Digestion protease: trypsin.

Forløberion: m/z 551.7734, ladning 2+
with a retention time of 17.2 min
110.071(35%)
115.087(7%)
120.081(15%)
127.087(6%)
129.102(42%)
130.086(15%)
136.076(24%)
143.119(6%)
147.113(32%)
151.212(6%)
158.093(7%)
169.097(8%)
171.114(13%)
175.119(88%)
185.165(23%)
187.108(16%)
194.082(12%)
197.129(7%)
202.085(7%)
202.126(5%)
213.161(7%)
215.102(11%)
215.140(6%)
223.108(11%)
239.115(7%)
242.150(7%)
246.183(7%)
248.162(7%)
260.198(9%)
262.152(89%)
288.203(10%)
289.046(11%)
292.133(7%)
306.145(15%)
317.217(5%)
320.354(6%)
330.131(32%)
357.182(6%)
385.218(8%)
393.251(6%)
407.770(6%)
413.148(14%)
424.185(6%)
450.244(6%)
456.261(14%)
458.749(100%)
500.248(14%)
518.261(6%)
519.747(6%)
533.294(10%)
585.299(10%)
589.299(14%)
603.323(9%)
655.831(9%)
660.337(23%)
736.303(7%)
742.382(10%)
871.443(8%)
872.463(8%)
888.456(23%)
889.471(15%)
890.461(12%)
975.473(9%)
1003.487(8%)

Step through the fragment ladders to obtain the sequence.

With a charge of 2+, the precursor at m/z 551.7734 amounts to 1101.532 Da as a neutral molecule.

Here is the y series, read from the C-terminus and starting from water plus a proton (19.018):
y1 147.113: +128.095 = K
y ion 518.261: +371.148 = a gap of unknown composition
y ion 589.299: +71.038 = A
y ion 660.337: +71.038 = A
y ion 888.456: +228.119 = maybe D + L/I, or E + V; order not shown
y ion 1003.487: +115.031 = D
Step from the last y ion to MH+: 99.05 = V

b ions read from the N-terminal end; the starting point is a proton (1.007):
b2 215.102: +214.095 = maybe D + V; order not shown
b3 330.131: +115.029 = D
b ion 585.299: +255.168 = maybe R + V; order not shown

Between the cleavages of b 330.131 and y 660.337, by the precursor mass: 113.08 = L/I

So far the sequence reads VDDLAA{371.148}K, with masses in place of the unread parts. L is written for L/I.

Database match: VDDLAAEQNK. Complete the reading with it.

371.148 = EQN (calculated 371.144)
Its calculated mass is 1101.530 Da, and the precursor gives 1101.532.

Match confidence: near certain
Assigned peaks: 129.102: y1-H2O | 130.086: y1-NH3 | 147.113: y1 | 187.108: a2 | 215.102: b2 | 330.131: b3 | 500.248: y4-H2O | 518.261: y4 | 585.299: b6 | 589.299: y5 | 660.337: y6 | 888.456: y8 | 1003.487: y9